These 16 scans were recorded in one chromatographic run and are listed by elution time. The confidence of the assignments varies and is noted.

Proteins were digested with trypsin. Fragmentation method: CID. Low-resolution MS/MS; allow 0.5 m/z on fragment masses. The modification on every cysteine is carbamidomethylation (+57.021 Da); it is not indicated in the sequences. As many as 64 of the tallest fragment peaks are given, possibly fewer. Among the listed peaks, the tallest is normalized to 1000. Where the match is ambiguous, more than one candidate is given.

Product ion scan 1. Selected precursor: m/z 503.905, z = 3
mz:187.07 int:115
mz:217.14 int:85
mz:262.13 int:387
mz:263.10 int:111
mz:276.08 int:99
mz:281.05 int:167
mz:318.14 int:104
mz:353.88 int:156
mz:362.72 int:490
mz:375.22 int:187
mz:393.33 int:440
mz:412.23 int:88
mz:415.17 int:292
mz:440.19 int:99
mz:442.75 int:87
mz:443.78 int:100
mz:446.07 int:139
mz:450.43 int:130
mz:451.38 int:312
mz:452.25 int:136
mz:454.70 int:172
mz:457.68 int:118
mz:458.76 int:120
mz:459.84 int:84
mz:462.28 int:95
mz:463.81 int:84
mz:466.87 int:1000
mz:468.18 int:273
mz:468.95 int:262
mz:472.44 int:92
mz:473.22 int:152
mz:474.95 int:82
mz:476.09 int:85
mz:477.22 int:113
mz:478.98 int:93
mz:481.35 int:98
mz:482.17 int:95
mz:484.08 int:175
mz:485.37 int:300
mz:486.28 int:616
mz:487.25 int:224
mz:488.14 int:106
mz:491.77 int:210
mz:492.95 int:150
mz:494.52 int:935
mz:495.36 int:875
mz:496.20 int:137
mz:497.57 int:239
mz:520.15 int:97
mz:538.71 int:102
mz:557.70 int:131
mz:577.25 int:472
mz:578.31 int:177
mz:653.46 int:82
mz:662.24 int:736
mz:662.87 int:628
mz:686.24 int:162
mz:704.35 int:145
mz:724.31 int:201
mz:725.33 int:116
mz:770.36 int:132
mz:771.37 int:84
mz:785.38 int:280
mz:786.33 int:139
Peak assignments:
318.14,y3
362.72,y7++
393.33,b7++
412.23,y8++
415.17,b3
466.87,b8++
486.28,b9-H2O++
520.15,y5
538.71,b10++ or y11-H2O++
577.25,y6
578.31,y6 M+1
653.46,b12++
686.24,b6
724.31,y7
725.33,y7 M+1
785.38,b7
786.33,b7 M+1
Best candidate: EREEAAVFGSDNGK isolated at M+1
Match confidence: almost certain
Also possible: none close

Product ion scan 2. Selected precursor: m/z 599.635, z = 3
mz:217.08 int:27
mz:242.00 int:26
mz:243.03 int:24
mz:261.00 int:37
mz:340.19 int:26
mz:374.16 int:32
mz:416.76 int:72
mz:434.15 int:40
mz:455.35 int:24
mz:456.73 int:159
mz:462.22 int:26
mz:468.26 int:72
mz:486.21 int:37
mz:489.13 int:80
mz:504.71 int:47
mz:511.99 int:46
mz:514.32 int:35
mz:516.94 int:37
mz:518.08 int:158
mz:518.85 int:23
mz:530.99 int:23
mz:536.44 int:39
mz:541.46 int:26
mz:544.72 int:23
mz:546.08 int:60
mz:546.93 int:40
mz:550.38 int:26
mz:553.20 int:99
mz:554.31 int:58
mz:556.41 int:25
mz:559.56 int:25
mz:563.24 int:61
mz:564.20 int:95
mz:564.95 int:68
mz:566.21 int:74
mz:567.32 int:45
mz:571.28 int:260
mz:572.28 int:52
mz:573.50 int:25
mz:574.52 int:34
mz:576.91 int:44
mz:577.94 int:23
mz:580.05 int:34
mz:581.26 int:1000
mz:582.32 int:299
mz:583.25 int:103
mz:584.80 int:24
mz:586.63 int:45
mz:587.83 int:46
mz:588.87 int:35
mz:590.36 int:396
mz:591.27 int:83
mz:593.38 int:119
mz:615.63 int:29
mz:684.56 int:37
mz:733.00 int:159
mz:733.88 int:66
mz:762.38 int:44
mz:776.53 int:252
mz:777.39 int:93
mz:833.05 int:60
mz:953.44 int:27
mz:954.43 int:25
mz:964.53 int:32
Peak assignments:
456.73,y12+++
489.13,y13+++
593.38,p-H2O+++
733.00,y13++
776.53,y14++
833.05,y15++
964.53,b9
Best candidate: MLSPHVLGEAHYNTAR isolated at M+1
Match confidence: almost certain
Also possible: none close

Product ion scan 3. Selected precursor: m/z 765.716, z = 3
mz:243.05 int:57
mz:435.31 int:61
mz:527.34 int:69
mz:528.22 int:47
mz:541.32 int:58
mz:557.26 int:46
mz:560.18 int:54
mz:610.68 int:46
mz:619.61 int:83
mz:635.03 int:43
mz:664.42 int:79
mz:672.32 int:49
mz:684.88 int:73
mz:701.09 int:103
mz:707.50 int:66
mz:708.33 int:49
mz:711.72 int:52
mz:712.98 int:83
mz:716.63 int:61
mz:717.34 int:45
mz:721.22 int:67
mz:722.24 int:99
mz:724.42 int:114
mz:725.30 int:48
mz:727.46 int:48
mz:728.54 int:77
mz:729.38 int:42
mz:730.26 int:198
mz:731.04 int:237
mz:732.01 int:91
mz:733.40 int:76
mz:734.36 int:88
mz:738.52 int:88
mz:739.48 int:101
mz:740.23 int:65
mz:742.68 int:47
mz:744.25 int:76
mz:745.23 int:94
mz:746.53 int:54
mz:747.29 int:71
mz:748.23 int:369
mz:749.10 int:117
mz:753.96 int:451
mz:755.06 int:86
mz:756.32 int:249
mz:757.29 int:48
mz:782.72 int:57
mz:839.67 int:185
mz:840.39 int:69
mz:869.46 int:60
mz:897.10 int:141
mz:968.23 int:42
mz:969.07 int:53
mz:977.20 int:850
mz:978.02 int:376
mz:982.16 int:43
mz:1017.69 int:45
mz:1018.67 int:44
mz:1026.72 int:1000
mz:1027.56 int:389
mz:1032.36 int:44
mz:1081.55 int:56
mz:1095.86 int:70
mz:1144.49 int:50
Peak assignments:
243.05,b2
527.34,y5
541.32,y10++
619.61,y11++
701.09,y12++
731.04,b6
732.01,b6 M+1
738.52,y7-H2O
739.48,y7-NH3
756.32,y7
757.29,y7 M+1
782.72,y13++
839.67,y14++
869.46,y8
897.10,y15++
977.20,y16++
1026.72,y17++
Best candidate: NQVCDNYYRPDLTKPALAR isolated at M+1
Match confidence: almost certain
Also possible: none close

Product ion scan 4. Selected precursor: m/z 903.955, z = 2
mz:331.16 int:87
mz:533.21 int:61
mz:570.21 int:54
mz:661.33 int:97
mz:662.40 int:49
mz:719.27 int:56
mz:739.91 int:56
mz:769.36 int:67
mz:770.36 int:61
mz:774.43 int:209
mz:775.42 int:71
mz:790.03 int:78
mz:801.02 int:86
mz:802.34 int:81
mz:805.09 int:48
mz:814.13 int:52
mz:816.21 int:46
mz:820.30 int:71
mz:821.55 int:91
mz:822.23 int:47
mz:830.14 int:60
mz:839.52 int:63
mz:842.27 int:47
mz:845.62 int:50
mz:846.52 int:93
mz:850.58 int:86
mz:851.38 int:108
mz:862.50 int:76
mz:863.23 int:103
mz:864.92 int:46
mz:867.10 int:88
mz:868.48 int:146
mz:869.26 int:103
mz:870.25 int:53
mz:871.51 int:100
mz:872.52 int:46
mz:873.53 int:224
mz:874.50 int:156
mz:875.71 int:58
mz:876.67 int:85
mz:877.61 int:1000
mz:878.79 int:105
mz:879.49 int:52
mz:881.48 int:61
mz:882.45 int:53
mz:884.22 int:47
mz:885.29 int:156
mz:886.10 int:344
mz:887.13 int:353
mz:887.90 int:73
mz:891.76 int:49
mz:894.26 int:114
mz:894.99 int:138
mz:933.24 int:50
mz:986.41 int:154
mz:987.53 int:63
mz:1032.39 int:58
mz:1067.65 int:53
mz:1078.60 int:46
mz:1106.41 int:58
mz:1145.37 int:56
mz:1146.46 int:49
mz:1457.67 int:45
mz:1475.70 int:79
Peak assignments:
331.16,y3
533.21,y5
570.21,b5
661.33,y6
662.40,y6 M+1
774.43,y7
775.42,y7 M+1
802.34,b7-H2O
820.30,b7
873.53,y8
874.50,y8 M+1
894.26,p-H2O++
933.24,b8
1032.39,b9
1457.67,b13-H2O
1475.70,b13
Best candidate: FYSGDSYIVLQTTSPK isolated at M+1
Match confidence: almost certain
Also possible: none close

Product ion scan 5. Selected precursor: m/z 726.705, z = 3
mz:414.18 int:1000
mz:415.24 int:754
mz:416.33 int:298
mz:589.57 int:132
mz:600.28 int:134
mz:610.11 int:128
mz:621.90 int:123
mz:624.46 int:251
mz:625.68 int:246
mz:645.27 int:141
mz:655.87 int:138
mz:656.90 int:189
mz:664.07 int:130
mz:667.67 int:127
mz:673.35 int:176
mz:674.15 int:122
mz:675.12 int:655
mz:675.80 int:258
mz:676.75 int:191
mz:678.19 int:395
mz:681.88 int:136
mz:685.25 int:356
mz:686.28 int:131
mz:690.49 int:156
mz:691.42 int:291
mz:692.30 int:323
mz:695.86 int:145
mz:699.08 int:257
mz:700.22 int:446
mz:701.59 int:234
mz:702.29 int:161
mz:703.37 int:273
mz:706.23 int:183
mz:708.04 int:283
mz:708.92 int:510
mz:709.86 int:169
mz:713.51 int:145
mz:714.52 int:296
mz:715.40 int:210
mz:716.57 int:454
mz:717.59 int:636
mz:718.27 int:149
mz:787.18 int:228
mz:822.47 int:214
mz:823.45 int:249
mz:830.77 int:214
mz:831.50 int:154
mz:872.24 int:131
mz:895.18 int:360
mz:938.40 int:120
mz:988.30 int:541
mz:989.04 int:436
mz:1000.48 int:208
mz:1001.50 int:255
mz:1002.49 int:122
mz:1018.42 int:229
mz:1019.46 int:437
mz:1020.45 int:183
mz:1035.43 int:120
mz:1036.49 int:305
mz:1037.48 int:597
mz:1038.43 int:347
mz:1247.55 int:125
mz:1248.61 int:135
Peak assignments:
621.90,b12++
624.46,y11++
678.19,b13++
702.29,y12++
823.45,y7
988.30,y18++
1035.43,y9
1247.55,y11
Best candidate: AMGEESGLRPDVISYN[+0.9840]GLIR
Match confidence: about even
Also possible: AMGEESGLRPDVISYNGLIR isolated at M+1 (less likely)
Deamidation and a 13C precursor both add about 1 Da.

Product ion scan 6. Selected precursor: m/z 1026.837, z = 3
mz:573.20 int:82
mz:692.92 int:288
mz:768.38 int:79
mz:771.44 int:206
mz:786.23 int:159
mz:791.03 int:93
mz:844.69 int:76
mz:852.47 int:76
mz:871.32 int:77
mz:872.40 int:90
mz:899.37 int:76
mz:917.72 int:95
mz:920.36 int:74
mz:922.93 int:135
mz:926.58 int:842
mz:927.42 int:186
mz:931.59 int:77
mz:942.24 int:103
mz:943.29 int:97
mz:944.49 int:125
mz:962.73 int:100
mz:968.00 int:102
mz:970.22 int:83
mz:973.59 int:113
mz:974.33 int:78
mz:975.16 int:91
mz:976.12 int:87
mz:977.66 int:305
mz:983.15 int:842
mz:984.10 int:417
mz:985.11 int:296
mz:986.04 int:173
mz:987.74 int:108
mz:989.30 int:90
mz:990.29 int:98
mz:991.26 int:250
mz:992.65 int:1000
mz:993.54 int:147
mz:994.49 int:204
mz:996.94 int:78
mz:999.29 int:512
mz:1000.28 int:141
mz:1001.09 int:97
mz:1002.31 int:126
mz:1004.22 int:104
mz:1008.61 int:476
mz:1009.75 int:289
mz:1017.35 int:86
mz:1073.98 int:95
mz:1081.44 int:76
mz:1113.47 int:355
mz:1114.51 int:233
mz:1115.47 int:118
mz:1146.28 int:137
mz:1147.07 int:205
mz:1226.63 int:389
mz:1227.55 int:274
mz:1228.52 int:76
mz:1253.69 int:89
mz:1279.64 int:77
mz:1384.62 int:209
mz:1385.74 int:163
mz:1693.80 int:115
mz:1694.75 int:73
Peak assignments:
573.20,y5
692.92,y13++
768.38,b7-H2O
771.44,y7
786.23,b7
791.03,b15++
899.37,y8
926.58,y18++
983.15,y19++
1113.47,b10
1114.51,b10 M+1
1147.07,y22++
1226.63,b11
1227.55,b11 M+1
1384.62,y13
1385.74,y13 M+1
1693.80,b16
1694.75,b16 M+1
Best candidate: NDIVQDTPMVLPAEGIPTASEQPTPAEEK isolated at M+1
Match confidence: highly likely
Also possible: none close

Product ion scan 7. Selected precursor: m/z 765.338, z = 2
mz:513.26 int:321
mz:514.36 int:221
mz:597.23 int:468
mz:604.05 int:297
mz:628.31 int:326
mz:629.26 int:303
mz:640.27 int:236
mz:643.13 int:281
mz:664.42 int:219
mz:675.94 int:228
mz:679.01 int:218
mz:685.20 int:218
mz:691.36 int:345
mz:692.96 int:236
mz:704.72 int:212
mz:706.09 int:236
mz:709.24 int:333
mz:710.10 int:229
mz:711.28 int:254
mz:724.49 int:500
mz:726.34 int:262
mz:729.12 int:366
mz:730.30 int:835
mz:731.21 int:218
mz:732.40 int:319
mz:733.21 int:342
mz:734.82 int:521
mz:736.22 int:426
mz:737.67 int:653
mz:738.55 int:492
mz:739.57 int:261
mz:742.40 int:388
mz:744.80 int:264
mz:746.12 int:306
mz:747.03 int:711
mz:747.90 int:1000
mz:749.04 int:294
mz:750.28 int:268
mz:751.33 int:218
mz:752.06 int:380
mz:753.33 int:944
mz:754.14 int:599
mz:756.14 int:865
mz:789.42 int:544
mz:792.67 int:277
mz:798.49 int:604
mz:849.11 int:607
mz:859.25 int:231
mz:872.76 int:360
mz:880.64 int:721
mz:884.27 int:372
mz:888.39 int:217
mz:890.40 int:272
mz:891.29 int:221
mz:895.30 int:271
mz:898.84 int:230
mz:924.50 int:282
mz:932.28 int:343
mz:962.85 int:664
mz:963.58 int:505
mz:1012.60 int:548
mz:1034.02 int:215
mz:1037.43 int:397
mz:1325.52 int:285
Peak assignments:
513.26,y5
628.31,y6
756.14,p-H2O++
890.40,y8
1037.43,y9
1325.52,b11
Best candidate: EAMCFMMDPLVGK isolated at M+1
Match confidence: more likely than not
Also possible: none close

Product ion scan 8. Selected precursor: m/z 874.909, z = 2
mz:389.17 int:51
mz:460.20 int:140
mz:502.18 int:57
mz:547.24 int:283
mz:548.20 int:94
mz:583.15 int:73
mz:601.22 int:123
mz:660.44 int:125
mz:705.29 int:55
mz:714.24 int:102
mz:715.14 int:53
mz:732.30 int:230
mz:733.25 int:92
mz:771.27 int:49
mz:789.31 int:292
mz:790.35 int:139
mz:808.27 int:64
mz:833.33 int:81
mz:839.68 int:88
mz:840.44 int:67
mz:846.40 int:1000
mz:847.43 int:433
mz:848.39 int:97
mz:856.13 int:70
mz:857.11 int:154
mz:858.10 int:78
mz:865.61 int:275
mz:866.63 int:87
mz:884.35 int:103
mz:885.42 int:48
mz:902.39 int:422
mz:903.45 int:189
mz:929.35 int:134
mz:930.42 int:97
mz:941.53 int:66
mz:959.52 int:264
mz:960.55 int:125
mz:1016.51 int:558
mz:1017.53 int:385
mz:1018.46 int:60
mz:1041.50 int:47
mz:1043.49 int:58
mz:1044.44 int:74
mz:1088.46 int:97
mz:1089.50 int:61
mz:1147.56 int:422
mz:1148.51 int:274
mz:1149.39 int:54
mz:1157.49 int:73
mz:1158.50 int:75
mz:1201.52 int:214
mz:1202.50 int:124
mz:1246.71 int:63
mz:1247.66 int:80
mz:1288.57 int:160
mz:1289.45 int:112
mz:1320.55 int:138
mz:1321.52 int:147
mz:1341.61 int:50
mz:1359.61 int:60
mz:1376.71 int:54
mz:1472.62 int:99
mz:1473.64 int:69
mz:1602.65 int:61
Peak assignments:
705.29,b7
865.61,p-H2O++
929.35,y7
930.42,y7 M+1
1043.49,y8
1157.49,y9
1320.55,y10
1321.52,b12-H2O
Best candidate: DGVGVYNNPFFEYAR isolated at M+1
Match confidence: about even
Also possible: SVSDPDVAMADAVTNTR (less likely)
More than one peptide fits the precursor and some of the fragments.

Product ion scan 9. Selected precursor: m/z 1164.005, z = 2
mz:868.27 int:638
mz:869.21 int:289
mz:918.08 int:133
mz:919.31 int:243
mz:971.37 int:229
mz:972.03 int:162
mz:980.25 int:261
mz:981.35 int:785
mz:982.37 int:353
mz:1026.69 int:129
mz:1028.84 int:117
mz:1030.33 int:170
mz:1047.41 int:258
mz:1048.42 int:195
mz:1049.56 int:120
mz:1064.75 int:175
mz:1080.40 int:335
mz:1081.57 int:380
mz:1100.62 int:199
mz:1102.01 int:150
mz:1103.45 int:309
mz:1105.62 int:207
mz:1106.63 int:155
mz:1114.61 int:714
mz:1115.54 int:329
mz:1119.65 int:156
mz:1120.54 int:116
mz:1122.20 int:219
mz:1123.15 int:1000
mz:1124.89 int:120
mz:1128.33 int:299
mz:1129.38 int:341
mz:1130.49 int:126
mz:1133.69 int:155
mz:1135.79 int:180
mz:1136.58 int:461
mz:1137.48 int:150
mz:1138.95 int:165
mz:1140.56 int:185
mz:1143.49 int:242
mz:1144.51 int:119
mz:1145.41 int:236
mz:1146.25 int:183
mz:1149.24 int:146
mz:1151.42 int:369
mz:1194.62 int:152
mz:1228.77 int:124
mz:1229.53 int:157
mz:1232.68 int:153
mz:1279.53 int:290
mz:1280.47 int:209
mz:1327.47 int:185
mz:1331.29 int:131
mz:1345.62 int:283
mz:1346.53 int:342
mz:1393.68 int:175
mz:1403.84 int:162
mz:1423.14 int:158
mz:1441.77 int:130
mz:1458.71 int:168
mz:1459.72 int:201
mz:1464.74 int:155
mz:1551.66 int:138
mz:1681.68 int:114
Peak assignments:
868.27,y6
869.21,y6 M+1
981.35,y7
982.37,y7 M+1
1047.41,b10
1048.42,b10 M+1
1080.40,y8
1151.42,y9
1229.53,b12-NH3
1279.53,y10
1280.47,y10 M+1
1345.62,b13
1458.71,b14
1681.68,y14
Best candidate: EIEASDMSALQAVICCDEER isolated at M+1
Match confidence: highly likely
Also possible: none close

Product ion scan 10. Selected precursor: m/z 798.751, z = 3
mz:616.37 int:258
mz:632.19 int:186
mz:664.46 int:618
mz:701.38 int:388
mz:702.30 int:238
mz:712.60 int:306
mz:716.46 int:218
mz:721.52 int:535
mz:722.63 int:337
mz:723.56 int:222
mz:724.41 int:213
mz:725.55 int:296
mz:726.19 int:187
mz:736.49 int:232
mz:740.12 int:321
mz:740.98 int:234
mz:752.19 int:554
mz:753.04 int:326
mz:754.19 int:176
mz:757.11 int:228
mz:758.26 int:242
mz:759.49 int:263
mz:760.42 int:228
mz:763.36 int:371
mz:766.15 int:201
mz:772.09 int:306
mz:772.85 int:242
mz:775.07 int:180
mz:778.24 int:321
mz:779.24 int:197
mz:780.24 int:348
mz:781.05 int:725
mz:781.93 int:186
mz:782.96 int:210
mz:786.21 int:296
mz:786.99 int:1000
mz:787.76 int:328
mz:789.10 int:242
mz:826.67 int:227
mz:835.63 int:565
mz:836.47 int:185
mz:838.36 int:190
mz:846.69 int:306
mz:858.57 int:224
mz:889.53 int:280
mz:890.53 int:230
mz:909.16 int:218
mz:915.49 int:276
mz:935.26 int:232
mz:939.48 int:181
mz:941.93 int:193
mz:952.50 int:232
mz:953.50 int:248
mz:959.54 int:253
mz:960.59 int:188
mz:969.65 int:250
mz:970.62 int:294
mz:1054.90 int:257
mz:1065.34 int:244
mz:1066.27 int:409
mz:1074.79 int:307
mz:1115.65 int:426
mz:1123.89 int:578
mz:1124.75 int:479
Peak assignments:
664.46,y12++
701.38,y6
721.52,y13++
778.24,y14++
835.63,y15++
909.16,y16++
952.50,b8
959.54,y17++
1074.79,b19++
1123.89,b20++
Best candidate: SLFQTFDINPTNTNVVENIVK isolated at M+1
Match confidence: highly likely
Also possible: none close

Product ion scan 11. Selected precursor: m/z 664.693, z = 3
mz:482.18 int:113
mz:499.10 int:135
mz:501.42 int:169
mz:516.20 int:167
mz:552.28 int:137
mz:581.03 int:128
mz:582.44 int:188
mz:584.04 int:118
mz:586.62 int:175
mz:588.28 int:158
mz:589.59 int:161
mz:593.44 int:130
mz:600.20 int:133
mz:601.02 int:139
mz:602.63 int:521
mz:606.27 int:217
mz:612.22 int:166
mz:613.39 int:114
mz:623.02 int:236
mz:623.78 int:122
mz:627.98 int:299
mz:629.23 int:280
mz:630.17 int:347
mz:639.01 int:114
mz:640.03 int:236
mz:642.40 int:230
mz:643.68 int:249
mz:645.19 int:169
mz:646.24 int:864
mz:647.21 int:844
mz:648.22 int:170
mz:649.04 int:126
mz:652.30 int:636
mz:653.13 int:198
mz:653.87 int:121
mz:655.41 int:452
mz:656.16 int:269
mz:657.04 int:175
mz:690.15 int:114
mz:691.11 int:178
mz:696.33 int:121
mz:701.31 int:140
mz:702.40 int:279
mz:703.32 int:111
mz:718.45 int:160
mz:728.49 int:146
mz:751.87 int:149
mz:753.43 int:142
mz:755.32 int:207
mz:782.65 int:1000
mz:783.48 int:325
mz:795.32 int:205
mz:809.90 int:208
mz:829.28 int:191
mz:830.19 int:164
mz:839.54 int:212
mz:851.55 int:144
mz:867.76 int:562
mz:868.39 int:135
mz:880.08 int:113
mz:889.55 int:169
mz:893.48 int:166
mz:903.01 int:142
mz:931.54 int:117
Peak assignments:
588.28,b6
602.63,y17+++
646.24,y12++
652.30,b13++
701.31,b7
702.40,y13++
782.65,y14++
867.76,y16++
903.01,y17++
Best candidate: DAAGLCLPLIHAALADIEK isolated at M+1
Match confidence: about even
Also possible: none close

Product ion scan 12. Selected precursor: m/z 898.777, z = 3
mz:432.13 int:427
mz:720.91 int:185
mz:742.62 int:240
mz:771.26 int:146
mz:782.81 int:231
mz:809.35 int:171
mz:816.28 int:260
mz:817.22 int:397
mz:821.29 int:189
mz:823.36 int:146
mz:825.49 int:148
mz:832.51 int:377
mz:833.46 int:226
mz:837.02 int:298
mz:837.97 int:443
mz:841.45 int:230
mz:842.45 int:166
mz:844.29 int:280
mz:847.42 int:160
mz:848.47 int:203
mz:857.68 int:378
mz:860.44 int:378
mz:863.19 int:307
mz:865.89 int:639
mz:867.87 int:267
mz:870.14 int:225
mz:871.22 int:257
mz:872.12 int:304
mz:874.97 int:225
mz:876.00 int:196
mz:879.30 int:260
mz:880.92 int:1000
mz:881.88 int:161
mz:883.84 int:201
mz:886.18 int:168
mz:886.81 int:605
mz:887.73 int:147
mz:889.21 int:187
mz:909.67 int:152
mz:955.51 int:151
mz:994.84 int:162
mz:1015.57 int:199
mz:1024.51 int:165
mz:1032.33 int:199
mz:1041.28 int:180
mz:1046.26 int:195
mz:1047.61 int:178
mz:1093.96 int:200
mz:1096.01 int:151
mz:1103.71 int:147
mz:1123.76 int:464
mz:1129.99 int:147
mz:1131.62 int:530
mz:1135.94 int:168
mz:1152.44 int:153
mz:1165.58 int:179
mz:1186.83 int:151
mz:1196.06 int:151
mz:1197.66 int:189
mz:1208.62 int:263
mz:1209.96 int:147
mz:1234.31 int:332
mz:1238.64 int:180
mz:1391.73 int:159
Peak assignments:
432.13,y4
809.35,b8
1131.62,b20++
1165.58,b11
1234.31,y22++
1391.73,b13
Best candidate: ILPEGIGEVQEIIDM[+15.9949]CDYAVGLSR isolated at M+1
Match confidence: about even
Also possible: none close

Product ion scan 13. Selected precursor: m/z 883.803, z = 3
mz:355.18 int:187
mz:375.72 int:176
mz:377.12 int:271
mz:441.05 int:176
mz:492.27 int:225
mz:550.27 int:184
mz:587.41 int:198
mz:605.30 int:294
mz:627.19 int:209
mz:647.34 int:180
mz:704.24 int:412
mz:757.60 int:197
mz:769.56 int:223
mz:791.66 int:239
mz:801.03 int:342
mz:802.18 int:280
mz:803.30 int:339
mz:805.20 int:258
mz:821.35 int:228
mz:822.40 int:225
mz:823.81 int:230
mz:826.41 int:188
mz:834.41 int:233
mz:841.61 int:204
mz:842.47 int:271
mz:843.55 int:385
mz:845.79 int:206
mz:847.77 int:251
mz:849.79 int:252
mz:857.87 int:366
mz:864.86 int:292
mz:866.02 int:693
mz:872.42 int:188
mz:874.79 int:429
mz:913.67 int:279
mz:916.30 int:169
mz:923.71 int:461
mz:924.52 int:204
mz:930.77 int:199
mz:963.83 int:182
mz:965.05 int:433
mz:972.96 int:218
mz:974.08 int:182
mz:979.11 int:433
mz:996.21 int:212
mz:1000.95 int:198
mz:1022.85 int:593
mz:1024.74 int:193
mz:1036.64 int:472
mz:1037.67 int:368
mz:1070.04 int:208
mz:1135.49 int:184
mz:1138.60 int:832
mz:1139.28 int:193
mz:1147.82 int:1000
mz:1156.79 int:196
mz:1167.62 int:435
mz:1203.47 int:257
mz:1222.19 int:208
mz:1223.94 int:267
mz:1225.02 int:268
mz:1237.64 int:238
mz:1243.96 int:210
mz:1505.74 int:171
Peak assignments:
355.18,b4
377.12,y3
492.27,y4
605.30,y5
704.24,y6
803.30,y7
872.42,y8-H2O
923.71,b18++ or b10
972.96,b19++
1022.85,b20++
1036.64,b11
1037.67,b11 M+1
1070.04,b21-H2O++
1135.49,y10-NH3
1147.82,y21++
Best candidate: IAAVPSSVVVLTEETFDSVVLDETK isolated at M+1
Match confidence: highly likely
Also possible: none close

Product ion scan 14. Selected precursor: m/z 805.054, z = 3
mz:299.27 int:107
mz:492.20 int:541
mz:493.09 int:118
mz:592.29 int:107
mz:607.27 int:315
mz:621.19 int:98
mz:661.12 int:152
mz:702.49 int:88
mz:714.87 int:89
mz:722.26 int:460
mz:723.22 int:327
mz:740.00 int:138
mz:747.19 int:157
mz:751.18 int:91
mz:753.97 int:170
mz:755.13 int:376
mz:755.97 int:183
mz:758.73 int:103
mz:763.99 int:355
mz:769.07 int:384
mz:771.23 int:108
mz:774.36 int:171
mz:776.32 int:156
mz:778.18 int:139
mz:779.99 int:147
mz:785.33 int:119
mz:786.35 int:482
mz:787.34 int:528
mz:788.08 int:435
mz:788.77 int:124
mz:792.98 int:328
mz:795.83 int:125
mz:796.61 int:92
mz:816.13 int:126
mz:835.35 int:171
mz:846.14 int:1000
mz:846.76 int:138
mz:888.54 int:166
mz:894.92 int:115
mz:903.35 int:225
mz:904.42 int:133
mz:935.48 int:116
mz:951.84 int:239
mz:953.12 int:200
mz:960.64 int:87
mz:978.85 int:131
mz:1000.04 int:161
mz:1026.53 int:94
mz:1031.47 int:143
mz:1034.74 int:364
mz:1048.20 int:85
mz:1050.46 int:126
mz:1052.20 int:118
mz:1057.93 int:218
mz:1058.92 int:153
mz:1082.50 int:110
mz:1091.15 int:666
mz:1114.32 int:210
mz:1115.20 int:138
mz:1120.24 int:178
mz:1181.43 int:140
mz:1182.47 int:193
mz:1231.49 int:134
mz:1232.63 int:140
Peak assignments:
299.27,b3
492.20,y4
493.09,y4 M+1
607.27,b12-H2O++
621.19,y5
722.26,y6
755.13,y14++
787.34,b15-H2O++
846.14,b16++
903.35,b8
904.42,b8 M+1
935.48,y8
1000.04,y18++
1031.47,b10
1034.74,b19++
1050.46,y9
1057.93,y19++
1091.15,b20++
1114.32,y20++ or b11-H2O
1181.43,y10
1231.49,b12
Best candidate: NALDFNDLGATVMDNVTEFLGR isolated at M+1
Match confidence: almost certain
Also possible: none close

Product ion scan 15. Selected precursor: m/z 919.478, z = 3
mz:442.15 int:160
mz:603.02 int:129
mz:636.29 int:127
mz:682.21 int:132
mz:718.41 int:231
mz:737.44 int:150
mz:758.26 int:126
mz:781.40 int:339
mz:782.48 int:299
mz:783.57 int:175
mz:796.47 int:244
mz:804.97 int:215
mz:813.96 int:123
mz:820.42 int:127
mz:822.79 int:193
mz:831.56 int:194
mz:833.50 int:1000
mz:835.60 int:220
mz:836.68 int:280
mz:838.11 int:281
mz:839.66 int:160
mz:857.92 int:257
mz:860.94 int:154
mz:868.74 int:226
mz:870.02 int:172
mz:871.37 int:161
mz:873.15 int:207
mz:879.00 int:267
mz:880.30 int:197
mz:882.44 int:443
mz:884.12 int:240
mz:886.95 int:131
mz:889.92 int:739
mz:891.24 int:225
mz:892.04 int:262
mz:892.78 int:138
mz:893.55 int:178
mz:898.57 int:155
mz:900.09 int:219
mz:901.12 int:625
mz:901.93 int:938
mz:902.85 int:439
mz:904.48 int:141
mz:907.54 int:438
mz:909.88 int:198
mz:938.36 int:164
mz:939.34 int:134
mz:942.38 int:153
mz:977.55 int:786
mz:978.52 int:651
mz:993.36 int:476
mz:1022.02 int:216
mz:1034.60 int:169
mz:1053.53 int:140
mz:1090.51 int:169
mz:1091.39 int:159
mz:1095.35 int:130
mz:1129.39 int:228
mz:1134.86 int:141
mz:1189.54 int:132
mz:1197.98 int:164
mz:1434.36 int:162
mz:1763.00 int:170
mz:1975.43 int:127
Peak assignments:
442.15,y4
781.40,y7
804.97,y14-H2O++
813.96,y14++
833.50,b15++
880.30,y8
889.92,b16++
938.36,b17++
977.55,y9
1090.51,y10
1129.39,b11
1197.98,y22++
Best candidate: MVMPGDNVTAIFELM[+15.9949]LPVPLEPGLR isolated at M+1
Match confidence: highly likely
Also possible: none close

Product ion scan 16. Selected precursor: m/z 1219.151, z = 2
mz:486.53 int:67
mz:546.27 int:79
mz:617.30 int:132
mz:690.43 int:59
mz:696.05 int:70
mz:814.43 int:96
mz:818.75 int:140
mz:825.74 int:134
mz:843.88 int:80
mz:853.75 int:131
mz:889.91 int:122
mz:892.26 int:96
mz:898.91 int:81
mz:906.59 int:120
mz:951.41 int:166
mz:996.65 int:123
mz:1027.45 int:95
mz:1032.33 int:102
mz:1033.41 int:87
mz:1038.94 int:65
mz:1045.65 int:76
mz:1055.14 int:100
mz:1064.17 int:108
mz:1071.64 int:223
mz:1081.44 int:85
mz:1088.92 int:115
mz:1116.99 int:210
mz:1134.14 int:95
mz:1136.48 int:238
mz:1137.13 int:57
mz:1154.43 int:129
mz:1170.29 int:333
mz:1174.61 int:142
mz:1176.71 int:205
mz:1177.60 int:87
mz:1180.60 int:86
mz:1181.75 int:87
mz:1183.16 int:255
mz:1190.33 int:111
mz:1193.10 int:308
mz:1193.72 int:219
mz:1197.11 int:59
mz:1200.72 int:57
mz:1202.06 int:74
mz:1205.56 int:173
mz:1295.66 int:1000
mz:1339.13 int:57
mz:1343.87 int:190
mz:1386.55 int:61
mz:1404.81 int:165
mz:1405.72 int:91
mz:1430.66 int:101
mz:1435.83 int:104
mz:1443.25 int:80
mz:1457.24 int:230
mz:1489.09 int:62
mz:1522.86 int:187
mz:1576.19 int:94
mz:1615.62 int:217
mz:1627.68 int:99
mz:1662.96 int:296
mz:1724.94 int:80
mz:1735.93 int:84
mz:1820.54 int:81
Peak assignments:
486.53,y4
617.30,b6
1045.65,y9
1081.44,y20++
1174.61,y10
1183.16,y22++
1404.81,y12
1405.72,y12 M+1
1522.86,b15
Best candidate: AFGDLISASGITEEMIDSLILLK isolated at M+1
Match confidence: highly likely
Also possible: none close